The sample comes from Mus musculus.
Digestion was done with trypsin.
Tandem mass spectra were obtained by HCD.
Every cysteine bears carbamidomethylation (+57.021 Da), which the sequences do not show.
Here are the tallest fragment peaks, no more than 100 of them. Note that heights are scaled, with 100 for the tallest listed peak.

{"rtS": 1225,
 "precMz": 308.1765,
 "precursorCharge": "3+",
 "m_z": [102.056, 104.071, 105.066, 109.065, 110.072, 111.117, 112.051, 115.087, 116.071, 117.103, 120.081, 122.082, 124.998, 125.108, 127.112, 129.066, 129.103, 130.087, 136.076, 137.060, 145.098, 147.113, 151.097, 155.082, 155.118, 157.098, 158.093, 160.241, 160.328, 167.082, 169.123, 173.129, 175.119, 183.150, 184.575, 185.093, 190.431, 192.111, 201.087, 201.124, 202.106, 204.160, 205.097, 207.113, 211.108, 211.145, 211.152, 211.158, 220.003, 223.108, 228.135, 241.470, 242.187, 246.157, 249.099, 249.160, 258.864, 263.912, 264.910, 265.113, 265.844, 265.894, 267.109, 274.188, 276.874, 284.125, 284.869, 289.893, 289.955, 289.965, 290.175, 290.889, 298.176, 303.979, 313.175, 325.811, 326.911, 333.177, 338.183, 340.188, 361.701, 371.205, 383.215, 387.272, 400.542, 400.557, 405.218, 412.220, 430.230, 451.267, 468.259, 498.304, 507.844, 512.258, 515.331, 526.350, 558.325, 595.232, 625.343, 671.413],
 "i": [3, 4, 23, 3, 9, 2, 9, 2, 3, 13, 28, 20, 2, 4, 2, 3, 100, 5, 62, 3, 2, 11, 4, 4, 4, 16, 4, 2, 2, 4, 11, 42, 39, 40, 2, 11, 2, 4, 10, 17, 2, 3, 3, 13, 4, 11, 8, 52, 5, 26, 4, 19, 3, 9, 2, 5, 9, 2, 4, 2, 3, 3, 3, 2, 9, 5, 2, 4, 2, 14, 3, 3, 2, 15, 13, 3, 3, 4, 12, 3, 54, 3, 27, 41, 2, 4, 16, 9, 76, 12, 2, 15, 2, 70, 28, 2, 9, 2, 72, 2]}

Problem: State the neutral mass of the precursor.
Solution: From (m/z − 1.00728) × 3 we get 921.508 Da.

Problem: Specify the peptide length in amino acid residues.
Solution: Number of residues: 8.

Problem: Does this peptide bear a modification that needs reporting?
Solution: None.

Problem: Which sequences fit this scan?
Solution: LSPLEHAR, confident

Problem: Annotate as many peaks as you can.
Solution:
175.12 → y1
246.16 → y2
383.22 → y3
192.11 → y3++
512.26 → y4
625.34 → y5
313.18 → y5++
361.70 → y6++
241.47 → y6+++
405.22 → y7++
201.12 → b2
298.18 → b3
158.09 → y1-NH3
173.13 → a2
340.19 → int. PLE
102.06 → immonium E
110.07 → immonium H